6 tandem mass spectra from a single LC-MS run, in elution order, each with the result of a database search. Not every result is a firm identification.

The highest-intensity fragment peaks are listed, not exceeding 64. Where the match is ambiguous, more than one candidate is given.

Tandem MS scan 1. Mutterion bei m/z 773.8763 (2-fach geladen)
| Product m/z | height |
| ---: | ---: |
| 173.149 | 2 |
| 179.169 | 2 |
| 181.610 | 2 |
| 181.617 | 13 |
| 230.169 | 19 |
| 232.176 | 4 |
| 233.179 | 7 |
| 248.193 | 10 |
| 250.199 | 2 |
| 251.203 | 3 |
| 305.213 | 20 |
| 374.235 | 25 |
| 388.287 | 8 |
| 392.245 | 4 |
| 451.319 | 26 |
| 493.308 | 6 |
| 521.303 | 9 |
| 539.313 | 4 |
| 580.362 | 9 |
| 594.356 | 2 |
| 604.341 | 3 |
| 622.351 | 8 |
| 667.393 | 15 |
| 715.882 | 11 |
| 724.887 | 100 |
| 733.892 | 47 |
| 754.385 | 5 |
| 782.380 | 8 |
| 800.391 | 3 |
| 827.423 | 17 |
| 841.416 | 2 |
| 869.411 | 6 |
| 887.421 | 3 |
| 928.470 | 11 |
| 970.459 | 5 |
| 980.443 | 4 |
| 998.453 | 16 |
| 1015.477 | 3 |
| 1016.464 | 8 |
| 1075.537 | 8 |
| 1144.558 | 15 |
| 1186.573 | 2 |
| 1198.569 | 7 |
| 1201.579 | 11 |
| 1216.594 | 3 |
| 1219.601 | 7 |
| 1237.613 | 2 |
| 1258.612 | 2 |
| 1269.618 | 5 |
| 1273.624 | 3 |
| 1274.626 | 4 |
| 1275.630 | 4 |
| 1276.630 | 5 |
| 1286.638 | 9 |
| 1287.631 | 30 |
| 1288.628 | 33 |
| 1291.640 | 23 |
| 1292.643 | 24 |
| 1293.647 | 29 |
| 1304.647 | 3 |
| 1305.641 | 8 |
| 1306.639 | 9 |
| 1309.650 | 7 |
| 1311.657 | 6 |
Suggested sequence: (tmtpro)-S(ph)FTC(cam)SEK(tmtpro)
ID confidence: probable
Other candidates: none in contention
Elemental formula: C51[13C]14H106N11[15N]4O23PS
Taxon: Homo sapiens
Fragment annotation: whole tag 305.213, y1 451.319, b2-H3PO4 521.303, y2 580.362, b3-H3PO4 622.351, y3 667.393, precursor-H3PO4 2+ 724.887, b4-H3PO4 782.380, y4 827.423, b5-H3PO4 869.411, y5 928.470, b6-H3PO4 998.453, y6 1075.537

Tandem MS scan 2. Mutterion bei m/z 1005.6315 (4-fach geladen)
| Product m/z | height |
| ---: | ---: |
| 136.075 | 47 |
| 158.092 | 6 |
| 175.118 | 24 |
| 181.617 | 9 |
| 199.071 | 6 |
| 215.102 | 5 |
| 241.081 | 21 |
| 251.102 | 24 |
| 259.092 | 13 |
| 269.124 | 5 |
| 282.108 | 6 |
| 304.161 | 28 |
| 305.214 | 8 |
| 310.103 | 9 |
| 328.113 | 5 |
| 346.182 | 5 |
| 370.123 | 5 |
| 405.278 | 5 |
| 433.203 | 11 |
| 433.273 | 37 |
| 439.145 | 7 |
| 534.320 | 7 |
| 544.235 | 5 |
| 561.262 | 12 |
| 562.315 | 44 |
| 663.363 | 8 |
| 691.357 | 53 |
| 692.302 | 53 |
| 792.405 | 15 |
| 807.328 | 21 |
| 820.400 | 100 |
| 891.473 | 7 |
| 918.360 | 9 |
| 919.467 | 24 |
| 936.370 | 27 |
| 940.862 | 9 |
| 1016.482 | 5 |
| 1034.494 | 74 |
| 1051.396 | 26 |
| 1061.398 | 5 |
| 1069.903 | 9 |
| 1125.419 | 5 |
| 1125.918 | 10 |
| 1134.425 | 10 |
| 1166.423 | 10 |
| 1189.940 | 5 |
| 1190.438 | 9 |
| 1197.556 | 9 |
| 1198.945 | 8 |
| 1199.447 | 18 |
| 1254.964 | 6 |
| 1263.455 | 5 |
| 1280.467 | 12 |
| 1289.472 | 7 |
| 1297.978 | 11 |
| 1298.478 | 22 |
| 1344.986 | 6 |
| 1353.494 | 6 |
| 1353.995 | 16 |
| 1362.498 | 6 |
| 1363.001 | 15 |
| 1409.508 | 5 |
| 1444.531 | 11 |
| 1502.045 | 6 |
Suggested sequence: (tmtpro)-QEEEVDYES(ph)EEEEEREGEENDDEDMQEER selected as M+1
ID confidence: probable
Other candidates: none in contention
Elemental formula: C149[13C]7H234N39[15N]2O79PS
Taxon: Homo sapiens
Fragment annotation: imm(Y) 136.075, y1-NH3 158.092, y1 175.118, internal VD 215.102, internal EE-H2O 241.081, internal EE 259.092, y2 304.161, whole tag 305.214, a1 405.278, y3 433.203, b1 433.273, a2 534.320, y4-NH3 544.235, y4 561.262, b2 562.315, a3 663.363, b3 691.357, y5 692.302, a4 792.405, y6 807.328, b4 820.400, a5 891.473, y7-H2O 918.360, b5 919.467, y7 936.370, y15 2+ 940.862, b6-H2O 1016.482, b6 1034.494, y8 1051.396, y17-NH3 2+ 1061.398, y17 2+ 1069.903, y18-H2O 2+ 1125.419, y18-NH3 2+ 1125.918, y18 2+ 1134.425, y9 1166.423, y19-H2O 2+ 1189.940, y19-NH3 2+ 1190.438, b7 1197.556, y19 2+ 1198.945, y19 2+ isotope 1199.447, y20-NH3 2+ 1254.964, y10 1280.467, y21-H3PO4 2+ 1297.978, y21-H3PO4 2+ isotope 1298.478, y22-H3PO4 2+ 1362.498, y22-H3PO4 2+ isotope 1363.001, y11 1409.508

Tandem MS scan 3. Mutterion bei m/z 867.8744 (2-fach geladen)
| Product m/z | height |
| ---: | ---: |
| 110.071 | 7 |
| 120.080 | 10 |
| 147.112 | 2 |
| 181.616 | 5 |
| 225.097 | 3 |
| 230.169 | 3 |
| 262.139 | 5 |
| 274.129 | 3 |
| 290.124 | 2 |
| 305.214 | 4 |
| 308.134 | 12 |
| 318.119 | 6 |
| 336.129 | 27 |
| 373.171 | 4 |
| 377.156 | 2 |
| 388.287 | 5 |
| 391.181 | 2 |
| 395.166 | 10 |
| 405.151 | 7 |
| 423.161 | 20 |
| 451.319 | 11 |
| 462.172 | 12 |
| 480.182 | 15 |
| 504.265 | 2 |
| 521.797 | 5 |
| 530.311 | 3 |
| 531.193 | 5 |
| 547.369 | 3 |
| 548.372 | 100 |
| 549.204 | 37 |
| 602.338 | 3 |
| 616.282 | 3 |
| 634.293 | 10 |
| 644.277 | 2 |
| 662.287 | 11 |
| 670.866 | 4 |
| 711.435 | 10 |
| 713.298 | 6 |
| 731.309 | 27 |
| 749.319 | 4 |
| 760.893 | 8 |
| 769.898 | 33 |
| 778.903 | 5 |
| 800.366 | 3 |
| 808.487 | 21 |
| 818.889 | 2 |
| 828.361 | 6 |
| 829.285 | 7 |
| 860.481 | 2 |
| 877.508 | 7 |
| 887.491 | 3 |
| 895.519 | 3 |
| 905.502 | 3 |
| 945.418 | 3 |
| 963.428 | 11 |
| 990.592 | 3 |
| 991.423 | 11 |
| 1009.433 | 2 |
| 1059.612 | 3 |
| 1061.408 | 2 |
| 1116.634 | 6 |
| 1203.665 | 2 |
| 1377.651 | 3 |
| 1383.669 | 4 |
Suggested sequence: (tmtpro)-Y(ph)NYT(ph)T(ph)PK(tmtpro)
ID confidence: possible
Other candidates: (tmtpro)-Y(ph)NY(ph)TT(ph)PK(tmtpro) (unlikely); (tmtpro)-Y(ph)NY(ph)T(ph)TPK(tmtpro) (unlikely)
Same sequence; the site is what is uncertain.
Fragment annotation under the best match: whole tag 305.214, y1 451.319, y2 548.372, a2 634.293, b2-H2O 644.277, b2 662.287, precursor-H3PO4 2+ 818.889

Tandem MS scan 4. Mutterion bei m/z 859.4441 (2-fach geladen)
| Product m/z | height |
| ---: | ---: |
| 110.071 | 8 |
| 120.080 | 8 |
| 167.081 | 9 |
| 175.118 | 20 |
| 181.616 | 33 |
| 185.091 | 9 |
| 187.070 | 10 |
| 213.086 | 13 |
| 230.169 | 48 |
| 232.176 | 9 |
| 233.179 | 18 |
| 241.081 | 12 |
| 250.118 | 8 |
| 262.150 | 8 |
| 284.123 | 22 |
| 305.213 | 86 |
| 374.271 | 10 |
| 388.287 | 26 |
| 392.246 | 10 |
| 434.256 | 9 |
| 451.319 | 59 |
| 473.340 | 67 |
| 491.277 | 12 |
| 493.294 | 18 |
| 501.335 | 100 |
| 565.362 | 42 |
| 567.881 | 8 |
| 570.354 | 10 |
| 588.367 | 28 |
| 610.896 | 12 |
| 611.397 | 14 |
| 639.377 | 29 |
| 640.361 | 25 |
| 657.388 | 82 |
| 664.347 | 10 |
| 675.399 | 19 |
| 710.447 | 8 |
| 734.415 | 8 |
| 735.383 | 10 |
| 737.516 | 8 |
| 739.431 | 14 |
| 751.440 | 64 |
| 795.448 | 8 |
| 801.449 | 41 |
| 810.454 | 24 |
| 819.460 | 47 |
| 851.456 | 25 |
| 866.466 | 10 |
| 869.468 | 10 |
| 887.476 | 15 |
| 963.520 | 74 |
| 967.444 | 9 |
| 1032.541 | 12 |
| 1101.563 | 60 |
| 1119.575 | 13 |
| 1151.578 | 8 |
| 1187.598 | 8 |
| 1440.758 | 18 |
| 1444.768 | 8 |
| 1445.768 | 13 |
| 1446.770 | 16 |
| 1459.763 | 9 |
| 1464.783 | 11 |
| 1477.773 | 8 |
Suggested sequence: (tmtpro)-PVSS(ph)PDWNK(tmtpro)
ID confidence: confident
Other candidates: none in contention
Elemental formula: C62[13C]14H119N14[15N]4O24P
Taxon: Homo sapiens
Fragment annotation: internal PD-CO 185.091, internal PD 213.086, whole tag 305.213, a1 374.271, y1 451.319, a2 473.340, b2 501.335, y2 565.362, b3-H2O 570.354, b3 588.367, b4-H3PO4 657.388, y3-NH3 734.415, y3 751.440, precursor-H3PO4 2+ 810.454, y4 866.466, b6-H3PO4 869.468, y5 963.520, b6 967.444, y6-H3PO4 1032.541, y7-H3PO4 1119.575

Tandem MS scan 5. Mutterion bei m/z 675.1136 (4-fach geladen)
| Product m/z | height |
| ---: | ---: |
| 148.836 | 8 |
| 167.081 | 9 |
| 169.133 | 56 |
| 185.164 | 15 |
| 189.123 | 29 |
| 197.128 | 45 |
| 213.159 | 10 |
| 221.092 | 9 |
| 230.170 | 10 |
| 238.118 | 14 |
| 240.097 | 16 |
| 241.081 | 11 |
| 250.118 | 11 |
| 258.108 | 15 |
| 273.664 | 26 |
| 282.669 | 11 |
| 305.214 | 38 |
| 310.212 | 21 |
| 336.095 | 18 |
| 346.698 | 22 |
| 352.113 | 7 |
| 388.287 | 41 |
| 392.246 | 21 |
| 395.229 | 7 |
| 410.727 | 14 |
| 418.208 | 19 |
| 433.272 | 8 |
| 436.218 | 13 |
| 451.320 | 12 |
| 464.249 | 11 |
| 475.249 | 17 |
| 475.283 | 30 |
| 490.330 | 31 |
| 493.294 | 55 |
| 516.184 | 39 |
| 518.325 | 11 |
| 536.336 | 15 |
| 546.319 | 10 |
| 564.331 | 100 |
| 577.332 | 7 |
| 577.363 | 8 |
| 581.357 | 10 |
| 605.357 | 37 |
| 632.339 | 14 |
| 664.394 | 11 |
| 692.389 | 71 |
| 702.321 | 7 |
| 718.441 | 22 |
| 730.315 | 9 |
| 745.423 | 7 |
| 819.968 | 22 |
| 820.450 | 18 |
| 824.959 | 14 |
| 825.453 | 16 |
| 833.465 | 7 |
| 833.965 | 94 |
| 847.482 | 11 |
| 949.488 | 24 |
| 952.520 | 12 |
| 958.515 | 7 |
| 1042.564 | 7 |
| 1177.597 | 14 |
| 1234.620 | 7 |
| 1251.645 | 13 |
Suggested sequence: (tmtpro)-STAQQELDGK(tmtpro)PAS(ph)PTPVIVA
ID confidence: likely
Other candidates: (tmtpro)-STAQQELDGK(tmtpro)PASPT(ph)PVIVA (unlikely)
Same sequence; the site is what is uncertain.
Taxon: Homo sapiens
Fragment annotation under the best match: internal PV-CO 169.133, internal VI-CO 185.164, y2 189.123, internal PV 197.128, internal VI 213.159, internal QE-H2O 240.097, internal QE 258.108, whole tag 305.214, internal PVI 310.212, internal PAS(ph) 336.095, b1 392.246, internal PTPV 395.229, b2-H2O 475.283, internal GK(tmtpro) 490.330, b2 493.294, a3 536.336, b3-H2O 546.319, b3 564.331, internal DGK(tmtpro) 605.357, a4 664.394, b4 692.389, internal LDGK(tmtpro) 718.441, b5 820.450, b10-H2O 2+ 824.959, b10-NH3 2+ 825.453, b10 2+ 833.965, b6 949.488, b13-H3PO4 2+ 952.520, b8 1177.597, b9 1234.620

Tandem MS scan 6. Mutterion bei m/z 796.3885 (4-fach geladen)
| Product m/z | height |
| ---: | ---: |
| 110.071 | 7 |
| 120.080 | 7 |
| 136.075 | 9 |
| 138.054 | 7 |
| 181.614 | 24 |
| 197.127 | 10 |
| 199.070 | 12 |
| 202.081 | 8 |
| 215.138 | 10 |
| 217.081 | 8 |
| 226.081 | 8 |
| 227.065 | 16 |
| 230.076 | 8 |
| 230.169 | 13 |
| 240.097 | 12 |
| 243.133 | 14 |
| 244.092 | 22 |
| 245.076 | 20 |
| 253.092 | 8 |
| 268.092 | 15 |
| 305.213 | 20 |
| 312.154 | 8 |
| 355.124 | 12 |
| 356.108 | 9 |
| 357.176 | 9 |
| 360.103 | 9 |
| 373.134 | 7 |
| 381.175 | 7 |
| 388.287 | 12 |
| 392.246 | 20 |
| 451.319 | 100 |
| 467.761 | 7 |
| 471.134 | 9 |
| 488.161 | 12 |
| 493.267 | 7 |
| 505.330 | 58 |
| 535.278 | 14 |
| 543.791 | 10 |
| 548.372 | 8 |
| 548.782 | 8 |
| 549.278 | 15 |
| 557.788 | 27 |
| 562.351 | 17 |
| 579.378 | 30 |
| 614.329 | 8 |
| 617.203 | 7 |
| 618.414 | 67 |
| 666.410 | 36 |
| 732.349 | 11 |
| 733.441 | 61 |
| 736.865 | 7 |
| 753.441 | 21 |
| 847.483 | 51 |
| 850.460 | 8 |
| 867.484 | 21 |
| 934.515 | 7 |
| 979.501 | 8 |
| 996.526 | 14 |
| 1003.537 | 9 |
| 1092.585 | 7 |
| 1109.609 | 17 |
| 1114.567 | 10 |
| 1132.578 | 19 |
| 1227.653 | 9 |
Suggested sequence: (tmtpro)-SLIDNSS(ph)EIEDEDQILENSSQK(tmtpro) selected as M+1
ID confidence: confident
Other candidates: none in contention
Elemental formula: C117[13C]14H216N29[15N]4O55P
Taxon: Homo sapiens
Fragment annotation: internal NS 202.081, internal EI-CO 215.138, internal ED-CO 217.081, internal ED-H2O 227.065, internal DN 230.076, internal EI 243.133, internal DQ 244.092, internal ED 245.076, whole tag 305.213, internal EDQ-H2O 355.124, internal DQI 357.176, internal DED 360.103, internal EDQ 373.134, b1 392.246, y1 451.319, internal DEDQ 488.161, b2 505.330, y2-NH3 562.351, y2 579.378, b3 618.414, y3 666.410, b4 733.441, y4 753.441, b5 847.483, y5-NH3 850.460, y5 867.484, b6 934.515, y6-NH3 979.501, y6 996.526, b7-H3PO4 1003.537, y7-NH3 1092.585, y7 1109.609, b8-H3PO4 1132.578

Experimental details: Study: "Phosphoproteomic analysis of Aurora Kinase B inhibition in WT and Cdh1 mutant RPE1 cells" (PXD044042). Source organism: Homo sapiens. Urea lysis, reduction/alkylation, LysC/trypsin digestion, TMT16 labelling, pooling, Fe-NTA phosphopeptide enrichment, StageTip desalting; hrMS2 on Orbitrap Eclipse (flow-through fractionated by basic reverse phase for RTS-SPS-MS3). Recorded for this sample: strain: RPE1; material: cells; tmt mix: wild type and Cdh1 mutant, barasertib and untreated. The proteins underwent trypsin digestion. Instrument = Orbitrap Eclipse; fragmentation = HCD.